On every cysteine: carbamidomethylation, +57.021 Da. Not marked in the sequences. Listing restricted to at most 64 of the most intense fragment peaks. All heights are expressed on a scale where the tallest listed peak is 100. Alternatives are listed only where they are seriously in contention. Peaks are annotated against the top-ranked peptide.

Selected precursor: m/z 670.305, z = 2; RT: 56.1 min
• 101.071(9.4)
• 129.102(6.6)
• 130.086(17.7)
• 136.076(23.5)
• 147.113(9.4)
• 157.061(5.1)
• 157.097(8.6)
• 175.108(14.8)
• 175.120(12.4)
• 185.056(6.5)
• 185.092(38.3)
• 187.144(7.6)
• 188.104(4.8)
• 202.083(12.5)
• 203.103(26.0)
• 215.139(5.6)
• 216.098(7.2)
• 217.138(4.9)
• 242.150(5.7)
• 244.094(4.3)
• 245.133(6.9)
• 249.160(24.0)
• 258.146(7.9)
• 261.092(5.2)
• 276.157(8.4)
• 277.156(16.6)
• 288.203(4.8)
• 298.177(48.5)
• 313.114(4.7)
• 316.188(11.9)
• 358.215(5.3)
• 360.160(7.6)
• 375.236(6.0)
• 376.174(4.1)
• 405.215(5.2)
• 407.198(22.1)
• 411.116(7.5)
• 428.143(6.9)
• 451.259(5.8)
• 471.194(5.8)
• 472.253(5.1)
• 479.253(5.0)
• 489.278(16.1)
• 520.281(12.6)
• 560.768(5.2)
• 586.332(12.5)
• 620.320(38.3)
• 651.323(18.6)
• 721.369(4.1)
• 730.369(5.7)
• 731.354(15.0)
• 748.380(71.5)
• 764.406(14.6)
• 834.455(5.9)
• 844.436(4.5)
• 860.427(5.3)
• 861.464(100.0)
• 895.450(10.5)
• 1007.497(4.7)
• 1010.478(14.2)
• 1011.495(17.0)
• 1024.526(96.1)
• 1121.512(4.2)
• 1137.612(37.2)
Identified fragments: 147.113: y1+; 276.157: y2+; 407.198: y3+; 520.281: y4+; 651.323: y5+; 764.406: y6+; 895.450: y7+; 1010.478: y8+; 202.083: b2+; 129.102: y1-H2O+; 130.086: y1-NH3+; 258.146: y2-H2O+; 1121.512: y9-NH3+; 560.768: y9-H2O++; 185.056: b2-NH3+; 313.114: b3-NH3+; 428.143: b4-NH3+; 101.071: Q immonium
Likeliest peptide: SNQDMLMIMEK
Match confidence: very high, 99%
Elemental formula: C54H94N14O19S3
Theoretical neutral mass: 1338.5982 Da
Matched intensity: 20%
Cleavages seen: 9 of 10

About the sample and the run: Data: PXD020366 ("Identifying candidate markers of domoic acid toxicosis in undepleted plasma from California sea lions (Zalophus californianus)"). The sample originates from Zalophus californianus. Experimental condition: material: plasma, undepleted. Digested with trypsin. Note that the instrument was Orbitrap Fusion Lumos.